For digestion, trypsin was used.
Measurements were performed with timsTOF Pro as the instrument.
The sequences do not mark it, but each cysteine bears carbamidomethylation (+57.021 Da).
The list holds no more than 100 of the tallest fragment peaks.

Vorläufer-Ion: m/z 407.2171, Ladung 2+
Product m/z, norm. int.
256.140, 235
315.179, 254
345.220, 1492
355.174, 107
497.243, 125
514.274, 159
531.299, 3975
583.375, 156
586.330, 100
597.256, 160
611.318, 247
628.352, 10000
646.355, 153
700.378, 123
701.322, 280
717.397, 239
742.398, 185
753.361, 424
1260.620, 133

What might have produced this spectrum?
1) ANPWIGR (prob. 0.99)

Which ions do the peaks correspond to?
345.220 -> y3, 514.274 -> y4-17, 531.299 -> y4, 611.318 -> y5-17, 628.352 -> y5, 742.398 -> y6

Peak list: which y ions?
y3, y4, y5 and y6.

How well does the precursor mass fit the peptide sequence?
Theoretical m/z = 407.2219, thus error = -11.9 ppm.

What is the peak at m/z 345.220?
It is y3 at m/z 345.220: the last 3 residues (IGR), charge 1+.